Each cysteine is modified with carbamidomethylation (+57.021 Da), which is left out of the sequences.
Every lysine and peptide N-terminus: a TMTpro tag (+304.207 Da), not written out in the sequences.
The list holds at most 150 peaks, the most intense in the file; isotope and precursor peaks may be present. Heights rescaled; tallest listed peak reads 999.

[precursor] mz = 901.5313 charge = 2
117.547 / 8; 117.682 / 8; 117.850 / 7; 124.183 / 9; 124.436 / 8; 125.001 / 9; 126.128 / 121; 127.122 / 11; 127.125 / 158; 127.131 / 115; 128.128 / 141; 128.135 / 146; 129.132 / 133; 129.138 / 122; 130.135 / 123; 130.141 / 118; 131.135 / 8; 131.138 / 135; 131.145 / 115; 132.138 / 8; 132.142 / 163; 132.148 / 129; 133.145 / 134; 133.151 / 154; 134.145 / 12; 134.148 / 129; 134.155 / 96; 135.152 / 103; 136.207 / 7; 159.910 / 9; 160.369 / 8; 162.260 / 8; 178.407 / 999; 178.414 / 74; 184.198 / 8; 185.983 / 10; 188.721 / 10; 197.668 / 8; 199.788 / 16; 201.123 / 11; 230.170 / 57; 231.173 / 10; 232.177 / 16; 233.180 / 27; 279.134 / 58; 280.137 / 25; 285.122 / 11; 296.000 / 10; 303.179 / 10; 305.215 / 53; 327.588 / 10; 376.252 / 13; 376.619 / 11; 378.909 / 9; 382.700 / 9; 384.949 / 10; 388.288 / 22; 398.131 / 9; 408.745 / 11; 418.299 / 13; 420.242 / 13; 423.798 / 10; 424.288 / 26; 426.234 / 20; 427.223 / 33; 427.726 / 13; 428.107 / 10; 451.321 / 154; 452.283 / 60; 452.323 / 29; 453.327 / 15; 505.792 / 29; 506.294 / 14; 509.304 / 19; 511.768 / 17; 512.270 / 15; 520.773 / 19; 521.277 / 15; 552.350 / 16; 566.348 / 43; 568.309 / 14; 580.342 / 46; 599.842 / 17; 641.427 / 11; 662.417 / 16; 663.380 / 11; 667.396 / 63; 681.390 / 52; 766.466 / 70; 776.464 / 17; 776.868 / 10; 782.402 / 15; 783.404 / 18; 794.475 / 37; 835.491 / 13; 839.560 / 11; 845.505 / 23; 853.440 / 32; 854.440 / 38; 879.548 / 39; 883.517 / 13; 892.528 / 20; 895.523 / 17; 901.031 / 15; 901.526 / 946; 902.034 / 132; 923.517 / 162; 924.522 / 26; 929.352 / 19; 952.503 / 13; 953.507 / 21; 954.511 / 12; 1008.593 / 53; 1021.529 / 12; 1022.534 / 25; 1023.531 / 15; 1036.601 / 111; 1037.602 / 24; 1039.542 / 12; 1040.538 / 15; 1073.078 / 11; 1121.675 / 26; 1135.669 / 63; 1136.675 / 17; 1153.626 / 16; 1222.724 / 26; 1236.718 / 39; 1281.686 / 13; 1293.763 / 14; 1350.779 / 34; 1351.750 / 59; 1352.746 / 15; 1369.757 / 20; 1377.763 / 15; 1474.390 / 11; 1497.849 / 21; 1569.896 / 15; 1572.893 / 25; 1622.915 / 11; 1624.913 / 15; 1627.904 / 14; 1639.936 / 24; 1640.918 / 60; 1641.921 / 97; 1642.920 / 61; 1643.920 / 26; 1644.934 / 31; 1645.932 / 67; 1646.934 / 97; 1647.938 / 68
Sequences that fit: {"FGATLEIVTDK": "99%"}
Modified residues: only the fixed ones | Molecular formula: C70[13C]14H138N14[15N]4O24 | Mass error: -0.1 ppm | Share of listed intensity explained: 49% | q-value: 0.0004 | Species: Homo sapiens
Annotated peaks: 451.321 y1; 566.348 y2; 667.396 y3; 766.466 y4; 879.548 y5; 1008.593 y6; 1121.675 y7; 1222.724 y8; 1293.763 y9; 1350.779 y10; 452.283 b1; 509.304 b2; 580.342 b3; 681.390 b4; 794.475 b5; 923.517 b6; 1036.601 b7; 1135.669 b8; 1236.718 b9; 1351.750 b10; 663.380 b4-H2O; 776.464 b5-H2O; 424.288 a1; 552.350 a3; 895.523 a6; 892.528 prec-H2O²⁺; 305.215 tag ion; 126.128 tag reporter; 127.122 tag reporter; 127.125 tag reporter; 127.131 tag reporter; 128.128 tag reporter; 128.135 tag reporter; 129.132 tag reporter; 129.138 tag reporter; 130.135 tag reporter; 130.141 tag reporter; 131.135 tag reporter; 131.138 tag reporter; 131.145 tag reporter; 132.138 tag reporter; 132.142 tag reporter; 132.148 tag reporter; 133.145 tag reporter; 133.151 tag reporter; 134.145 tag reporter; 134.148 tag reporter; 134.155 tag reporter; 135.152 tag reporter; 452.323 y1 iso1; 453.327 y1 iso2; 924.522 b6 iso1; 1037.602 b7 iso1; 1136.675 b8 iso1; 1352.746 b10 iso1

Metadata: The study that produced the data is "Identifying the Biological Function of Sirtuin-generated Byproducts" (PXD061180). The sample under study is from Homo sapiens. Recorded for this sample: strain: HCT116; material: cell lysate; extract: soluble fraction after 48-58 °C heat gradient; multiplexed treatments: water control, O-acetyl-ADP-ribose, ADP-ribose, nicotinamide, NAD, AMP (1 mM each). enzyme=trypsin. MS instrument: Orbitrap Fusion Lumos | fragmentation: HCD.